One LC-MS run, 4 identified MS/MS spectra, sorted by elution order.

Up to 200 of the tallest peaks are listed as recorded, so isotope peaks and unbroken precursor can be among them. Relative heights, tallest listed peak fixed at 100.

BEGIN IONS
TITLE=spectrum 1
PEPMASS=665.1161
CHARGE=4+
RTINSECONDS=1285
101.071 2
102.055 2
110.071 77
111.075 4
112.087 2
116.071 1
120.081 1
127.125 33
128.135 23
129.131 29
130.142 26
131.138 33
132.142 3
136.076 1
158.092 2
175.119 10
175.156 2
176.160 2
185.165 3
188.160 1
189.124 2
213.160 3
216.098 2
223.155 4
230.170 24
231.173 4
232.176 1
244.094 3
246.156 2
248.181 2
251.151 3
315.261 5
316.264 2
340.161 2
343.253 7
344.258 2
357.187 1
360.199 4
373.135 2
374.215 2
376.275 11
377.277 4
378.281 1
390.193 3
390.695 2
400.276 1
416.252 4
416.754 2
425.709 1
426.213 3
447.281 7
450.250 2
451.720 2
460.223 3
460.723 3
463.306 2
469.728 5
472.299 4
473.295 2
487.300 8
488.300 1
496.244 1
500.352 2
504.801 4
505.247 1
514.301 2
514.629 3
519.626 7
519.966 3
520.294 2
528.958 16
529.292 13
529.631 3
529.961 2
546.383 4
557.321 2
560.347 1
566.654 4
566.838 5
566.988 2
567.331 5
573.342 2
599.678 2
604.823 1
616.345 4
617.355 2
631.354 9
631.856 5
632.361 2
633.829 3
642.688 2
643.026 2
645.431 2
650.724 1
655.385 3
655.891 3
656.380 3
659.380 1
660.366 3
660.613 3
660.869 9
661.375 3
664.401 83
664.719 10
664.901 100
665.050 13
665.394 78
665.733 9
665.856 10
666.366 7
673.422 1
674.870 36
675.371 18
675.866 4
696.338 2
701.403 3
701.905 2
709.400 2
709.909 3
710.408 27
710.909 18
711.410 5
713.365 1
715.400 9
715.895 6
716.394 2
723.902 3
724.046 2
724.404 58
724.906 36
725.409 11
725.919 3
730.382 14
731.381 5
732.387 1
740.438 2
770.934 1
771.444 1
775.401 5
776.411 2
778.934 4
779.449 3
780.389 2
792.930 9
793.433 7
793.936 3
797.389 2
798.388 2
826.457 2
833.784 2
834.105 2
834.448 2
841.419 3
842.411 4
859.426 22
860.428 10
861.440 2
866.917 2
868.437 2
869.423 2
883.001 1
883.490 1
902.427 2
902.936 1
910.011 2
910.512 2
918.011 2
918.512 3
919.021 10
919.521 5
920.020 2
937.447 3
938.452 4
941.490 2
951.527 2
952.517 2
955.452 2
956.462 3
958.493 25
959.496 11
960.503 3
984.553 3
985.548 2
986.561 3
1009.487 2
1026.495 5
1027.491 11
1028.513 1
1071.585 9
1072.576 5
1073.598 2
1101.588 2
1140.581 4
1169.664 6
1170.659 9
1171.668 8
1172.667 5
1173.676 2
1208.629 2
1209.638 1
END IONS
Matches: {"[+229.1629]-LETSDK[+229.1629]ESVHLVENEIQAR selected as M+2": "99%"}
Formula: C108[13C]8H193N29[15N]2O39
Calculated monoisotopic mass: 2654.4281 Da
Cleavages seen: 18 of 18
Order taken from the database: none
Peak assignments: {"110.071": "immonium H", "724.404": "b9++", "674.870": "b8++", "724.906": "b9++ isotope", "127.125": "tag reporter", "131.138": "tag reporter", "129.131": "tag reporter", "130.142": "tag reporter", "958.493": "y8", "230.170": "tag ion", "128.135": "tag reporter", "859.426": "y7", "675.371": "b8++ isotope", "528.958": "b10+++", "730.382": "y6", "529.292": "b10+++ isotope", "725.409": "b9++ 2nd isotope", "959.496": "y8 isotope", "175.119": "y1", "860.428": "y7 isotope", "715.400": "b9-H2O++", "631.354": "b7++", "792.930": "b10++", "1071.585": "y9", "487.300": "y4", "343.253": "b1", "793.433": "b10++ isotope", "715.895": "b9-H2O++ isotope", "631.856": "b7++ isotope", "731.381": "y6 isotope", "566.838": "b6++", "775.401": "b5", "315.261": "a1", "231.173": "tag ion isotope", "566.654": "b11+++", "111.075": "immonium H isotope", "472.299": "b2", "223.155": "int HL-CO", "616.345": "y5", "842.411": "y7-NH3", "793.936": "b10++ 2nd isotope", "841.419": "y7-H2O", "529.631": "b10+++ 2nd isotope", "185.165": "int LV-CO", "661.375": "int TSDK[+229.1629]", "132.142": "tag reporter isotope", "960.503": "y8 2nd isotope", "213.160": "int LV", "660.366": "b4", "251.151": "int HL", "244.094": "int EN", "374.215": "y3", "344.258": "b1 isotope", "566.988": "b11+++ isotope", "158.092": "y1-NH3", "599.678": "b12+++", "102.055": "immonium E", "373.135": "int ENE", "716.394": "b9-H2O++ 2nd isotope", "101.071": "immonium Q", "216.098": "int EN-CO", "112.087": "immonium R-NH3", "246.156": "y2", "316.264": "a1 isotope", "643.026": "b13+++ isotope", "573.342": "b3", "617.355": "y5 isotope", "642.688": "b13+++", "1208.629": "y10", "529.961": "b10+++ 3rd isotope", "632.361": "b7++ 2nd isotope", "713.365": "y6-NH3", "357.187": "y3-NH3", "232.176": "tag ion 2nd isotope", "604.823": "y10++", "488.300": "y4 isotope", "732.387": "y6 2nd isotope", "1209.638": "y10 isotope"}

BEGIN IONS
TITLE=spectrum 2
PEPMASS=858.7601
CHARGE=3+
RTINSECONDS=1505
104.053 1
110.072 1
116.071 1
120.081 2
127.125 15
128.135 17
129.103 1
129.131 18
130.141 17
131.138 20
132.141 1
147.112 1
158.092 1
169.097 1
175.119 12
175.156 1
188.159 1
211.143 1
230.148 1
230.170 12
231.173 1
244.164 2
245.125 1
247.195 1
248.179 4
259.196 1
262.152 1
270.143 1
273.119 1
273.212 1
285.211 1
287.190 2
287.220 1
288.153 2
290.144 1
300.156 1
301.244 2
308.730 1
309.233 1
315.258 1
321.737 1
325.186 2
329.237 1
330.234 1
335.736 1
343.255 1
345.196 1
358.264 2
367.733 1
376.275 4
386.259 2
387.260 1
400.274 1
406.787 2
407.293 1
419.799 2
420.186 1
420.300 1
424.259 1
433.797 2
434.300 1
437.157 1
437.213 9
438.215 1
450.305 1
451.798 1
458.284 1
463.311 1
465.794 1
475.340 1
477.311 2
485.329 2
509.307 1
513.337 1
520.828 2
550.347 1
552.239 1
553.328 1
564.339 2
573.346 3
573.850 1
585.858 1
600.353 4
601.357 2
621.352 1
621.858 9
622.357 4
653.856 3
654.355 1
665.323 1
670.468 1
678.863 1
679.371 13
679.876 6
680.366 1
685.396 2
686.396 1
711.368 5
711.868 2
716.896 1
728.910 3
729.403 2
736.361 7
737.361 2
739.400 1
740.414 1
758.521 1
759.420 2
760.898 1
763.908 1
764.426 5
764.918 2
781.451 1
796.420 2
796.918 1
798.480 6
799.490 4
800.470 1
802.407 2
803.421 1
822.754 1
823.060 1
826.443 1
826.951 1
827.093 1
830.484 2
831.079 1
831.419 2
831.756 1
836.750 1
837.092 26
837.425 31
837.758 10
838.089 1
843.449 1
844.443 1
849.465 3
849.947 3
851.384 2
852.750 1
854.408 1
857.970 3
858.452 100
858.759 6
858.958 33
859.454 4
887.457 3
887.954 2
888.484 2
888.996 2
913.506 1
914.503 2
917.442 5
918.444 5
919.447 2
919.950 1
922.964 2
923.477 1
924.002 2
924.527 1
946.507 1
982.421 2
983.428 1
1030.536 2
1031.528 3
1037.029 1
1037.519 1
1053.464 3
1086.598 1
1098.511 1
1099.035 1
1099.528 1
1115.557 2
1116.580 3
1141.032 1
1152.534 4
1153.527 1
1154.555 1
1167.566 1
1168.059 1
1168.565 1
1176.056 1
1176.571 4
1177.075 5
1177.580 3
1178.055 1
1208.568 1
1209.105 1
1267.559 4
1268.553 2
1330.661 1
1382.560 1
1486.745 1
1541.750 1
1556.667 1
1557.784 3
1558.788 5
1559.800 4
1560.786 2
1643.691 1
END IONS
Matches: {"[+229.1629]-M[+15.9949]K[+229.1629]PVSSSN[+0.9840]DVAMDALDFDR selected as M+1": "90%"}
Formula: C103[13C]8H179N25[15N]2O38S2
Calculated monoisotopic mass: 2572.2555 Da
Cleavages seen: 15 of 18
Order taken from the database: P3-V4, S6-N8
Peak assignments: {"837.425": "precursor-CH4SO+++ isotope", "837.092": "precursor-CH4SO+++", "131.138": "tag reporter", "129.131": "tag reporter", "128.135": "tag reporter", "130.141": "tag reporter", "127.125": "tag reporter", "230.170": "tag ion", "175.119": "y1", "837.758": "precursor-CH4SO+++ 2nd isotope", "437.213": "y3", "736.361": "y6", "711.368": "b9++", "1267.559": "y11", "1152.534": "y10", "653.856": "b8++", "1053.464": "y9", "982.421": "y8", "851.384": "y7", "1268.553": "y11 isotope", "711.868": "b9++ isotope", "737.361": "y6 isotope", "120.081": "immonium F", "796.420": "b11++", "158.092": "y1-NH3", "760.898": "b10++", "852.750": "precursor-NH3+++", "465.794": "b4++", "1099.528": "y18++ isotope", "796.918": "b11++ isotope", "367.733": "b2++", "552.239": "y4", "838.089": "precursor-CH4SO+++ 3rd isotope", "983.428": "y8 isotope", "509.307": "b5++", "654.355": "b8++ isotope", "665.323": "y5", "1643.691": "y15", "1099.035": "y18++", "132.141": "tag reporter isotope", "273.119": "y2-NH3", "104.053": "immonium M", "300.156": "int DAL", "670.468": "b2-CH4SO", "420.186": "y3-NH3", "290.144": "y2", "438.215": "y3 isotope", "231.173": "tag ion isotope"}

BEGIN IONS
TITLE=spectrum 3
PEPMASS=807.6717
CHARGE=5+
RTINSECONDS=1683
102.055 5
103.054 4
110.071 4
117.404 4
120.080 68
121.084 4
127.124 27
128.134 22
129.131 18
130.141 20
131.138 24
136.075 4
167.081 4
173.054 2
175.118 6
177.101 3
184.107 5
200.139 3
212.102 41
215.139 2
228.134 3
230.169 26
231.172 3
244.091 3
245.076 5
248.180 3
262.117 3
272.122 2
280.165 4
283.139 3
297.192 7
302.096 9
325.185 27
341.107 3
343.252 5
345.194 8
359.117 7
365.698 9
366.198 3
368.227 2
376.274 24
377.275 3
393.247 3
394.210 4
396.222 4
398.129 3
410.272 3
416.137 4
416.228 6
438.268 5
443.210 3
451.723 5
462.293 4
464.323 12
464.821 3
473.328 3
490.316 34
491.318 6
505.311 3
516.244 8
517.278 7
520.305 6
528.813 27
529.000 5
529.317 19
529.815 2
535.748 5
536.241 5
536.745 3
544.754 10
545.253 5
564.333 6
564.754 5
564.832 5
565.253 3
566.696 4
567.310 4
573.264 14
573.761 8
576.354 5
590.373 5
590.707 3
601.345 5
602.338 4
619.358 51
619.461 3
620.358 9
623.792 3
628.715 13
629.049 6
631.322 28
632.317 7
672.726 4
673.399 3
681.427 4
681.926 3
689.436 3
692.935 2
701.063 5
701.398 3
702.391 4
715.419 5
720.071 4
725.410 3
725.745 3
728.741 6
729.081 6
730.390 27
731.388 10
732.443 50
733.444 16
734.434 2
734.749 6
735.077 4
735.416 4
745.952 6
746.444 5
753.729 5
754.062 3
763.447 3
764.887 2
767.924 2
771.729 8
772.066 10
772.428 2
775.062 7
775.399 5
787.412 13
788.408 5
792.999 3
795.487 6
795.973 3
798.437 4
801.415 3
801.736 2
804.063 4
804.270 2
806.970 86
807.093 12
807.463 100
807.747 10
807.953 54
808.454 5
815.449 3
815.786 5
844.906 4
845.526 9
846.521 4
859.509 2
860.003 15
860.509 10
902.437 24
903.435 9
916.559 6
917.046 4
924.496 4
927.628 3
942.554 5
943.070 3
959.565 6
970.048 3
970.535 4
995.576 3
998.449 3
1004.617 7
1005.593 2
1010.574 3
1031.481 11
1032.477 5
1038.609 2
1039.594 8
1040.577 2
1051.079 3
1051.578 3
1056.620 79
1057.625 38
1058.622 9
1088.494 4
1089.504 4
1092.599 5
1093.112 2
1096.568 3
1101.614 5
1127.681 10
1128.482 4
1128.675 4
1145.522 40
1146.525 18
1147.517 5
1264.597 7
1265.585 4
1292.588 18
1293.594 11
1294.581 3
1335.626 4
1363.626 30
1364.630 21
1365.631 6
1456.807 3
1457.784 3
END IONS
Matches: {"[+229.1629]-DK[+229.1629]PLK[+229.1629]DVTIADC[+57.0215]GTIEVEK[+229.1629]PFAIAK[+229.1629]E selected as M+1": "90%"}
Formula: C168[13C]20H311N36[15N]5O52S
Calculated monoisotopic mass: 4032.3195 Da
Cleavages seen: 17 of 25
Order taken from the database: K2-D6, V7-T8, P20-A22, K25-E26
Peak assignments: {"807.463": "precursor^5", "120.080": "immonium F", "127.124": "tag reporter", "230.169": "tag ion", "131.138": "tag reporter", "128.134": "tag reporter", "130.141": "tag reporter", "129.131": "tag reporter", "860.003": "y11++", "628.715": "b11+++", "860.509": "y11++ isotope", "345.194": "b1", "1004.617": "y7", "745.952": "y9++", "916.559": "y12++", "734.749": "b14+++", "629.049": "b11+++ isotope", "795.487": "y10++", "529.000": "b8+++", "1101.614": "b14++", "1092.599": "b14-H2O++", "942.554": "b11++", "590.373": "b10+++", "102.055": "immonium E", "815.786": "b16+++ isotope", "701.063": "b13+++", "576.354": "y3", "566.696": "b9+++", "121.084": "immonium F isotope", "735.416": "b14+++ 2nd isotope", "462.293": "b6+++", "280.165": "y3-NH3++", "681.427": "y8++", "804.063": "precursor-NH3^5", "735.077": "b14+++ isotope", "815.449": "b16+++", "1051.079": "b13++", "995.576": "y14++", "505.311": "y2", "792.999": "b8++", "681.926": "y8++ isotope", "701.398": "b13+++ isotope", "590.707": "b10+++ isotope", "231.172": "tag ion isotope", "689.436": "y4", "1010.574": "b19+++", "1051.578": "b13++ isotope", "804.270": "precursor-NH3^5 isotope", "772.428": "b15+++", "692.935": "b6++"}

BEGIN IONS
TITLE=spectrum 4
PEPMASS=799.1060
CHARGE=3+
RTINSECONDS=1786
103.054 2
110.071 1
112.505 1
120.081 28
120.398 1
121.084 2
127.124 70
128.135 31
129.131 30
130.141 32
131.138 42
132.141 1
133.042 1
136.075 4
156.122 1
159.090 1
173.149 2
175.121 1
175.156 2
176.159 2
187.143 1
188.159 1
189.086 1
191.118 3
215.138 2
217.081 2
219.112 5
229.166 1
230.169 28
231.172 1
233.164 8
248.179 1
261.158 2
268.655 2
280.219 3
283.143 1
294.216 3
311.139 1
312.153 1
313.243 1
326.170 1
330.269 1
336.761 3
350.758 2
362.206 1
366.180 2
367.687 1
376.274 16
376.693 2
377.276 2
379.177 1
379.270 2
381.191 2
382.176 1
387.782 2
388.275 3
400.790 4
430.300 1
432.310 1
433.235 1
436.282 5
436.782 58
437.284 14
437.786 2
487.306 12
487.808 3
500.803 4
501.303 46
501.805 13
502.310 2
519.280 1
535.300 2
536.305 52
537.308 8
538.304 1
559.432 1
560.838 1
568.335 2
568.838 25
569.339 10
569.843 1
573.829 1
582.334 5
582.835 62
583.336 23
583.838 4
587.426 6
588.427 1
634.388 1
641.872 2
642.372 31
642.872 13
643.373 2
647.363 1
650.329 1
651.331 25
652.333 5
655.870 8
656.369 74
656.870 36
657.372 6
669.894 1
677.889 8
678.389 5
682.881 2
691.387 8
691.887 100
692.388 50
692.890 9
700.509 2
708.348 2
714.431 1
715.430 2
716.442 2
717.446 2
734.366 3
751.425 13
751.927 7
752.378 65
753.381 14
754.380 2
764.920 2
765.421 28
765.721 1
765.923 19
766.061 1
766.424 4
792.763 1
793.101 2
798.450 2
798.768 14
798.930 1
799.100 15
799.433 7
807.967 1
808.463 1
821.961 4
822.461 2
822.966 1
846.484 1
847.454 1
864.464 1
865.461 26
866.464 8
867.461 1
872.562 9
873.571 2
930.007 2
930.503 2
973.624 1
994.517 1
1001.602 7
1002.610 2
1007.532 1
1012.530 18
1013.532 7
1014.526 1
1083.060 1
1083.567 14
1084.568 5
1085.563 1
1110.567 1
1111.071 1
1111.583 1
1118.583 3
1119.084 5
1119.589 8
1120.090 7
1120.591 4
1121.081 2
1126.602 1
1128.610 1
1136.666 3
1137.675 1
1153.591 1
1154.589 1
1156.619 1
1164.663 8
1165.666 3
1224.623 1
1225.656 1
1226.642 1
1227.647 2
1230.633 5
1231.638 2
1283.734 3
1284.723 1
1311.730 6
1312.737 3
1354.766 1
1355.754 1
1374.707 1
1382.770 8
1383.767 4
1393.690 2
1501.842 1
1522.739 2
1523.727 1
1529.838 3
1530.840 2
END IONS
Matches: {"[+229.1629]-K[+229.1629]IGDEYFAFITDC[+57.0215]K[+229.1629] selected as M+1": "99%"}
Formula: C102[13C]12H175N20[15N]3O30S
Calculated monoisotopic mass: 2393.2910 Da
Cleavages seen: 13 of 13
Order taken from the database: none
Peak assignments: {"691.887": "b8++", "656.369": "b7++", "127.124": "tag reporter", "752.378": "y4", "582.835": "b6++", "436.782": "b4++", "536.305": "y2", "692.388": "b8++ isotope", "501.303": "b5++", "131.138": "tag reporter", "656.870": "b7++ isotope", "130.141": "tag reporter", "128.135": "tag reporter", "129.131": "tag reporter", "765.421": "b9++", "120.081": "immonium F", "230.169": "tag ion", "865.461": "y5", "651.331": "y3", "583.336": "b6++ isotope", "765.923": "b9++ isotope", "1012.530": "y6", "376.274": "y1", "799.100": "precursor+++ isotope", "798.768": "precursor+++", "753.381": "y4 isotope", "437.284": "b4++ isotope", "1083.567": "y7", "501.805": "b5++ isotope", "692.890": "b8++ 2nd isotope", "872.562": "b4", "1382.770": "b8", "233.164": "int FI-CO", "1164.663": "b6", "866.464": "y5 isotope", "537.308": "y2 isotope", "799.433": "precursor+++ 2nd isotope", "1001.602": "b5", "1013.532": "y6 isotope", "657.372": "b7++ 2nd isotope", "587.426": "b1", "1311.730": "b7", "219.112": "int FA", "1084.568": "y7 isotope", "652.333": "y3 isotope", "1230.633": "y8", "136.075": "immonium Y", "821.961": "b10++", "1383.767": "b8 isotope", "766.424": "b9++ 2nd isotope", "583.838": "b6++ 2nd isotope", "1529.838": "b9", "294.216": "b1++", "191.118": "int FA-CO", "1136.666": "a6", "1283.734": "a7", "1312.737": "b7 isotope", "1165.666": "b6 isotope", "734.366": "y4-H2O", "261.158": "int FI", "350.758": "b2++", "822.461": "b10++ isotope", "379.270": "b3++", "754.380": "y4 2nd isotope", "215.138": "int IT", "873.571": "b4 isotope", "1522.739": "y10", "930.007": "b12++", "793.101": "precursor-H2O+++ isotope", "437.786": "b4++ 2nd isotope", "1231.638": "y8 isotope", "268.655": "y2++", "682.881": "b8-H2O++", "366.180": "int FAF", "217.081": "int TD", "1530.840": "b9 isotope", "376.693": "y4++", "502.310": "b5++ 2nd isotope", "700.509": "b2", "121.084": "immonium F isotope", "1002.610": "b5 isotope", "930.503": "b12++ isotope", "377.276": "y1 isotope", "1393.690": "y9", "231.172": "tag ion isotope", "133.042": "immonium C(cam)", "1354.766": "a8", "311.139": "int YF", "1501.842": "a9", "1137.675": "a6 isotope", "187.143": "int IT-CO", "867.461": "y5 2nd isotope", "847.454": "y5-H2O", "792.763": "precursor-H2O+++", "382.176": "int YFA", "326.170": "y3++", "1085.563": "y7 2nd isotope", "433.235": "y5++", "647.363": "b7-H2O++", "994.517": "y6-H2O", "283.143": "int YF-CO", "362.206": "int FIT", "573.829": "b6-H2O++", "189.086": "int TD-CO", "519.280": "y2-NH3", "559.432": "a1", "588.427": "b1 isotope", "822.966": "b10++ 2nd isotope", "367.687": "y4-H2O++", "132.141": "tag reporter isotope"}

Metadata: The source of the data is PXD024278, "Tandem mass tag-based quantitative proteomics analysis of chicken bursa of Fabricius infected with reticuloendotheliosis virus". Derived from Gallus gallus. The sample: strain: specific-pathogen-free chicken; material: bursa of Fabricius; fraction: 5. Protease: trypsin. Data were collected with HCD fragmentation on Q Exactive Plus.